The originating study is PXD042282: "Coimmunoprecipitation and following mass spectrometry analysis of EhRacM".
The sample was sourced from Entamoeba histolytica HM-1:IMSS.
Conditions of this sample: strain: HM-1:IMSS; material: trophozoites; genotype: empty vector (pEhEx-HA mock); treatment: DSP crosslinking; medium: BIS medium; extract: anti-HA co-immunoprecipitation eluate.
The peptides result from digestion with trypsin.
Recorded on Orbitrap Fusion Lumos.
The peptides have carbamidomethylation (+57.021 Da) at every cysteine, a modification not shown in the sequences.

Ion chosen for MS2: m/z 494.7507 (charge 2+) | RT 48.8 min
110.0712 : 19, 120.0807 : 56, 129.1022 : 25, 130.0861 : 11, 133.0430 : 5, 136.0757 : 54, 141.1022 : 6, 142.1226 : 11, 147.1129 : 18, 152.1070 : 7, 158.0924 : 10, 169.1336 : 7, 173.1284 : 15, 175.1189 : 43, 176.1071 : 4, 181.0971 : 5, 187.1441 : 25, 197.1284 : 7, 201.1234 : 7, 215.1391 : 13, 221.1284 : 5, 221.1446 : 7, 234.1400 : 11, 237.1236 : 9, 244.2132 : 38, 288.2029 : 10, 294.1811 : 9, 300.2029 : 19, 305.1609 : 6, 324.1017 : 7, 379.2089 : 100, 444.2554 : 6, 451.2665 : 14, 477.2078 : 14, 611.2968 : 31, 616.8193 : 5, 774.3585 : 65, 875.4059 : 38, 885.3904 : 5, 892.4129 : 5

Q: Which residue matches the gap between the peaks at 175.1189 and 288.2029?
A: The spacing of 113.0840 matches leucine or isoleucine (L/I), whose residue mass is 113.0841.

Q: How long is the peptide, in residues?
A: Residues: 7.

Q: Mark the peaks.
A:
y1 +R	175.1189
y2 +I	288.2029
y3 +Y	451.2665
y4 +C	611.2968
y5 +Y	774.3585
y6 +T	875.4059
b2 +LT	215.1391
y1-NH3	158.0924
b2-H2O	197.1284
a2	187.1441
internal-YC	324.1017
imm(C(cam))	133.0430
imm(Y)	136.0757

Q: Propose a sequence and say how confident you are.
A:
1. LTYCYIR (prob. 0.99)

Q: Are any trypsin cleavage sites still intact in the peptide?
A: No site was missed.

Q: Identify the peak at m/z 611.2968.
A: m/z 611.2968, ion y4, the last 4 residues (CYIR), charge 1+.

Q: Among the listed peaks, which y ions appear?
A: y1, y2, y3, y4, y5 and y6.